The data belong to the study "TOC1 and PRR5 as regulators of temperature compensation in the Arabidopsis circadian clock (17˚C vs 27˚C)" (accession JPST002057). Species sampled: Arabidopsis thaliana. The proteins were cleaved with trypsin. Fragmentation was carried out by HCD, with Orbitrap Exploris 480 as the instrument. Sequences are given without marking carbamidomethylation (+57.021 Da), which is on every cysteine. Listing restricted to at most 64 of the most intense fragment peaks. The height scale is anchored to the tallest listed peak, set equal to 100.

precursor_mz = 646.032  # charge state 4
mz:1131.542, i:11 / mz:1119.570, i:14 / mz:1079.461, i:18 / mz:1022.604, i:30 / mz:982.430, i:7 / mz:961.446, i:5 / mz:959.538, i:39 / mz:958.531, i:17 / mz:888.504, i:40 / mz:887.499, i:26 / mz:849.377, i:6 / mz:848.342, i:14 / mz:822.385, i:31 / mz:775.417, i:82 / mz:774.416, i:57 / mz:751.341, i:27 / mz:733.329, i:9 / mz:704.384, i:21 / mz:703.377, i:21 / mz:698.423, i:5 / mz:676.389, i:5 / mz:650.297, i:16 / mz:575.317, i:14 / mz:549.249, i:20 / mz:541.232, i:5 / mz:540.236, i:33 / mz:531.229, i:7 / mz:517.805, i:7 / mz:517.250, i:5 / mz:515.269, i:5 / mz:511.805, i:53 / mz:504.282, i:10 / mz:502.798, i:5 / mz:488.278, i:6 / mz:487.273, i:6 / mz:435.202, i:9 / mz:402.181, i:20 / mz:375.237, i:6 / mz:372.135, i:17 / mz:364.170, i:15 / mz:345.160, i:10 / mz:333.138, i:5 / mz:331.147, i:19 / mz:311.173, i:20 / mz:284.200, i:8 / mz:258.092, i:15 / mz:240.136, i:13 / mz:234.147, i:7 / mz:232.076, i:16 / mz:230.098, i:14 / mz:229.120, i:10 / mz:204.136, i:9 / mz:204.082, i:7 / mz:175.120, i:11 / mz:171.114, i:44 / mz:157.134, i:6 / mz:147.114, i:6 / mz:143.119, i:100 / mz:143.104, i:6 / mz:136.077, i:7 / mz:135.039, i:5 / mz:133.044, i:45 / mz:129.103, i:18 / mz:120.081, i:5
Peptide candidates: {"GLLDSEDCKLPCNPCATTNACGK": "secure, 99%"}
Modifications: only the fixed ones
Chemical formula: C102H169N31O39S4
Matched intensity: 40%
Backbone bonds with an ion: 13 of 22
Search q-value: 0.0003
Residues whose order the peaks leave open: G1-L2, D4-L10, P11-N13
Fragment annotation: y1 (147.114), y2 (204.136), y3 (364.170), y4 (435.202), y5 (549.249), y6 (650.297), y7 (751.341), y8 (822.385), y9 (982.430), y10 (1079.461), y10++ (540.236), b2 (171.114), b3 (284.200), b10 (1131.542), y1-H2O (129.103), y7-H2O (733.329), y10-H2O++ (531.229), a2 (143.119), int. PCN (372.135), int. DCKL (517.250), C(cam) immonium (133.044)
Probable co-eluting peptide: GLCAIAQAESLR, 2+, precursor 644.83. Ions: y1 (175.120), b3 (331.147), y3 (375.237), b4 (402.181), y4 (504.282), b5 (515.269), y5 (575.317), y6 (703.377), y7 (774.416), y8 (887.499)